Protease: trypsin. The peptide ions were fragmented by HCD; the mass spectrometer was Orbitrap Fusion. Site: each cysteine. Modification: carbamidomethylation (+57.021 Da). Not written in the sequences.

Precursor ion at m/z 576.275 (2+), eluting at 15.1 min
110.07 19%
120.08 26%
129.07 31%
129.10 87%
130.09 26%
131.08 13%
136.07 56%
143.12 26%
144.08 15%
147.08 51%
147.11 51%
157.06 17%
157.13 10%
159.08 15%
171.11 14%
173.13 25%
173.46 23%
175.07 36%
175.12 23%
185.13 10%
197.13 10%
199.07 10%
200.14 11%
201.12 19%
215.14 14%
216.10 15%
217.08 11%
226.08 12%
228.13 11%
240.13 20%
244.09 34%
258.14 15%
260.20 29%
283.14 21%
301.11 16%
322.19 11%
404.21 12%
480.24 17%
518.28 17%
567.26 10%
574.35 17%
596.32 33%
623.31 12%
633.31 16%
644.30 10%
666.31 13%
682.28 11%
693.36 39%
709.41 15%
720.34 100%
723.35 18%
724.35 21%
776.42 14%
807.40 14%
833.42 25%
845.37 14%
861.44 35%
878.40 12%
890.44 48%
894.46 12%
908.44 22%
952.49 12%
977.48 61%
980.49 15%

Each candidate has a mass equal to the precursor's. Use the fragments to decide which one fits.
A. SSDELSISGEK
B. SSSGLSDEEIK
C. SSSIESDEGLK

Option B: SSSGLSDEEIK.

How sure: confident
Explained peaks: 129.10 y1-H2O, 130.09 y1-NH3, 147.08 a2, 147.11 y1, 157.06 b2-H2O, 175.07 b2, 240.13 int SGL-H2O, 244.09 b3-H2O, 258.14 int SGL, 260.20 y2, 301.11 b4-H2O, 480.24 y9-H2O(2+), 518.28 y4, 633.31 y5, 720.34 y6, 833.42 y7, 890.44 y8, 977.48 y9